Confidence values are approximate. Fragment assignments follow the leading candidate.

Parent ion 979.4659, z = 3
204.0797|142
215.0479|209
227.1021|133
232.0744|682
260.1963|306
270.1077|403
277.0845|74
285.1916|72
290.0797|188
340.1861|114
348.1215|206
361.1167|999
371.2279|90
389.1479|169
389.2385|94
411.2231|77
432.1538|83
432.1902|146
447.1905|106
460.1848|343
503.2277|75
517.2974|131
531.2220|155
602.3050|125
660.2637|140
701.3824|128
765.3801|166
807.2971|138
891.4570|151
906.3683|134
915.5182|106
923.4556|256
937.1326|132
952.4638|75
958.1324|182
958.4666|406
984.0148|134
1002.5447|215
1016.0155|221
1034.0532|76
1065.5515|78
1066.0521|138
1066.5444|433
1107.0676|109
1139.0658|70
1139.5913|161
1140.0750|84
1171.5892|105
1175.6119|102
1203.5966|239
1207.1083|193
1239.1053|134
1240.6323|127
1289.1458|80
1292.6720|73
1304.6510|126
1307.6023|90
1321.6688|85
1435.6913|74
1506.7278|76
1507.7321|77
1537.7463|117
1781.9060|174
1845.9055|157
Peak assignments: {"260.1963": "y2", "389.2385": "y3", "517.2974": "y5", "765.3801": "y7", "1066.5444": "y10", "1203.5966": "y11", "602.3050": "y11(2+)", "1304.6510": "y12", "1435.6913": "y13", "1506.7278": "y14", "1845.9055": "y17", "923.4556": "y17(2+)", "1016.0155": "y19(2+)", "1065.5515": "y20(2+)", "1139.0658": "y21(2+)", "1239.1053": "y23(2+)", "232.0744": "b2", "361.1167": "b3", "460.1848": "b4", "531.2220": "b5", "660.2637": "b6", "807.2971": "b7", "906.3683": "b8", "371.2279": "y3-H2O", "701.3824": "y7-CH4SO", "915.5182": "y9-CH4SO", "1002.5447": "y10-CH4SO", "1781.9060": "y17-CH4SO", "891.4570": "y17-CH4SO(2+)", "984.0148": "y19-CH4SO(2+)", "1107.0676": "y21-CH4SO(2+)", "1207.1083": "y23-CH4SO(2+)", "204.0797": "a2", "432.1902": "a4", "503.2277": "a5", "958.1324": "p-CH4SO(3+)", "227.1021": "PE internal", "277.0845": "EM(ox) internal", "285.1916": "VGK internal", "290.0797": "C(cam)E internal", "340.1861": "PEI internal", "348.1215": "AEM(ox) internal", "389.1479": "C(cam)EV internal", "411.2231": "PEIA internal", "447.1905": "VAEM(ox) internal", "958.4666": "p-CH4SO(3+) iso1", "1066.0521": "y20(2+) iso1", "1507.7321": "y14 iso1"}
Call: AC(cam)EVAEM(ox)VGKPEIAMTHSTITM(ox)GAELK
Confidence: 99%
Modifications: carbamidomethylation on C2, oxidation on M7 and oxidation on M22 | Calculated mass: 2935.3799 Da | Matched intensity: 82% | Bonds covered: 17 of 26 | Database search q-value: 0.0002 | Observed mass: 2935.376 Da

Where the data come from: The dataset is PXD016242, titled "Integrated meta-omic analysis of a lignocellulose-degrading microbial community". Experimental condition: organism: SEM1b microbial consortium (Ruminiclostridium thermocellum, Coprothermobacter proteolyticus, Methanothermobacter thermautotrophicus and others); material: cells from culture; medium: spruce cellulose medium; time: 18 h. Proteins were digested with trypsin. Tandem mass spectra were obtained on Q Exactive by means of HCD fragmentation.